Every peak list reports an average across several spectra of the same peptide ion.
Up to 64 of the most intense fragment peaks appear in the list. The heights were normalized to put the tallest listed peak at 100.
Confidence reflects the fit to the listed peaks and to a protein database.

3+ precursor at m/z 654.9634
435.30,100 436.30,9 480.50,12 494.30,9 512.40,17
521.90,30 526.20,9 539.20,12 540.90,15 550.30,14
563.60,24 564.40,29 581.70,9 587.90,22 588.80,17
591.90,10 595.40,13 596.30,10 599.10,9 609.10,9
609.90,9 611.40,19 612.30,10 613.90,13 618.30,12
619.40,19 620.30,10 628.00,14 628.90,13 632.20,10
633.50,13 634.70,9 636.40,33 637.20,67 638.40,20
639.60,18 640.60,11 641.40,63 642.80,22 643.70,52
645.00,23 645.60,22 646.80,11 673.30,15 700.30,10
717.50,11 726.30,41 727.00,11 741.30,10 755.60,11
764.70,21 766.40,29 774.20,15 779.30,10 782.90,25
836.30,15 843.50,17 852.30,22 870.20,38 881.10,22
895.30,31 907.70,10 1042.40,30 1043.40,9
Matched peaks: y3 +PYR 435.30, y4 +E 564.40, y6 +DS 766.40, y8 +FE 1042.40, y8(2+) 521.90, y9(2+) +F 595.40, y11(2+) +FD 726.30, y12(2+) +L 782.90, y14(2+) +PV 881.10, b5 512.40, b5-H2O 494.30, b6-H2O 641.40, y7 or b15(2+) 895.30, y3 M+1 436.30, y8 M+1 1043.40
Best match: DSPVLFDFFEDSEPYR - 99%
Formula: C91H123N19O30; Theoretical neutral mass: 1961.8683 Da; Intensity explained: 36%

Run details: Biological source: Rattus norvegicus. Fragmentation mode: CID. Fragment m/z values are accurate only to about 0.5.